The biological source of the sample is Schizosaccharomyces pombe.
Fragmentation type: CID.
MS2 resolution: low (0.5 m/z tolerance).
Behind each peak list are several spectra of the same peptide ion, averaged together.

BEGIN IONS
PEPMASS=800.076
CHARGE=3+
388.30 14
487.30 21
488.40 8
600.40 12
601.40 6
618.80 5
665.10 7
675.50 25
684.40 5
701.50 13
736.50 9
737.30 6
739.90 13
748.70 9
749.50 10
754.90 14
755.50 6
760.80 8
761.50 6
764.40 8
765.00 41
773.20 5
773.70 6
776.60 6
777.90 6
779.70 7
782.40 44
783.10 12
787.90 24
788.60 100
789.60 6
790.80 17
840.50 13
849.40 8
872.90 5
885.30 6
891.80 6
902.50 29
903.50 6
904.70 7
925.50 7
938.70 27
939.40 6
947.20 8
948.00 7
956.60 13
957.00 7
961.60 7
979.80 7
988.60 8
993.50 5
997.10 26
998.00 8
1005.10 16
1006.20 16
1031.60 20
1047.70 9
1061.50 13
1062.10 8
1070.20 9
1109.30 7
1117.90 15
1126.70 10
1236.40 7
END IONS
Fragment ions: 788.60 -> y7, 902.50 -> y8, 997.10 -> b17-H2O 2+, 675.50 -> b11-H2O 2+, 487.30 -> y4, 1031.60 -> y9, 1006.20 -> b17 2+, 1005.10 -> y17 2+, 388.30 -> y3, 956.60 -> b16 2+, 701.50 -> y6, 739.90 -> b12-H2O 2+, 840.50 -> b14-H2O 2+, 600.40 -> y5, 1070.20 -> b18 2+, 849.40 -> b14 2+, 488.40 -> y4 M+1, 961.60 -> y16 2+, 904.70 -> y15 2+, 789.60 -> y7 M+1, 601.40 -> y5 M+1, 903.50 -> y8 M+1, 993.50 -> b8-H2O, 618.80 -> b10-H2O 2+
Candidate: EFLSNYKEENLENSTLVQLK (prob. 99%)
Modified residues: none; Theoretical neutral mass: 2397.2064 Da